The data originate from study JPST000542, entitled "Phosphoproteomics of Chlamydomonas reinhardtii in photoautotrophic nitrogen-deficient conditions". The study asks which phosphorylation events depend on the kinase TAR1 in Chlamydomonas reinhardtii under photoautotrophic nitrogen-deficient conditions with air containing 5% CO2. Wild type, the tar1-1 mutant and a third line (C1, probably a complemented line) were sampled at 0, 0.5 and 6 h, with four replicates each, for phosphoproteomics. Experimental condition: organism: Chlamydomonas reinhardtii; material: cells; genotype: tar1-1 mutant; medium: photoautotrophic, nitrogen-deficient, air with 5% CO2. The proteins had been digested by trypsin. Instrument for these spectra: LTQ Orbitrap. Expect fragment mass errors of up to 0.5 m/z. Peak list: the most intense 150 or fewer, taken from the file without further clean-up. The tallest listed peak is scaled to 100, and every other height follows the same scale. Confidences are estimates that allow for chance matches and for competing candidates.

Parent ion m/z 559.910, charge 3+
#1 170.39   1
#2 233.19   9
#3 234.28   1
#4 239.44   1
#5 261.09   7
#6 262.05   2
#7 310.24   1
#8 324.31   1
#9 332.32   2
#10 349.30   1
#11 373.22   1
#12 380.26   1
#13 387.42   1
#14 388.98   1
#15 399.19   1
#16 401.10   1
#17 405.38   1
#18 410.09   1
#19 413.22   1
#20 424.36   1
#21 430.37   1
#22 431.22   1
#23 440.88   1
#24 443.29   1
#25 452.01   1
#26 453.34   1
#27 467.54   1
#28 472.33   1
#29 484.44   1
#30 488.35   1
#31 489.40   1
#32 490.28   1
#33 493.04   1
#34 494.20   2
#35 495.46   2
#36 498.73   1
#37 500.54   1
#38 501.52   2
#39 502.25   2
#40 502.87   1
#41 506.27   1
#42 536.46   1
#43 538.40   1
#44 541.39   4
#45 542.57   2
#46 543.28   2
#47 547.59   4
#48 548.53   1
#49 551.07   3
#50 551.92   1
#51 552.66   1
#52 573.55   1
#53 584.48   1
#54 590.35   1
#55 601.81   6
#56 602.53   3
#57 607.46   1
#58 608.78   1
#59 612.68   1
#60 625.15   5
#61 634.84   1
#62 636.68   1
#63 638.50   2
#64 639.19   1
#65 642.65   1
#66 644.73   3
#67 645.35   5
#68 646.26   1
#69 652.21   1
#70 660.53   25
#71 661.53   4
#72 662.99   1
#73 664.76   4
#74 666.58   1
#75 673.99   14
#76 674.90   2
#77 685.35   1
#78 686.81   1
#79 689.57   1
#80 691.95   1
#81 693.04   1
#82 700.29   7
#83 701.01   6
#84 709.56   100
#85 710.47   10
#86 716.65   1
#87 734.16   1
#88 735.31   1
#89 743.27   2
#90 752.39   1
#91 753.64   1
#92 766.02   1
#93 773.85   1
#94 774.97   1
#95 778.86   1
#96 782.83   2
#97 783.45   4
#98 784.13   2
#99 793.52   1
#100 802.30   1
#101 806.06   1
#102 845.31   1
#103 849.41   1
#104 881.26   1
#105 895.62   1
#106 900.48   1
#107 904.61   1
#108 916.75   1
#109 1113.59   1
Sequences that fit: {"LFAGSGGS[+79.9663]FGHGGSFGR": "50%", "LFAGSGGSFGHGGS[+79.9663]FGR": "45%"}
Annotation (top candidate):
233.19 a2
261.09 b2
332.32 b3
625.15 y14-H3PO4²⁺
645.35 y13²⁺
660.53 y15-H3PO4²⁺
664.76 y14-H2O²⁺
673.99 y14²⁺
709.56 y15²⁺
743.27 b16-H2O²⁺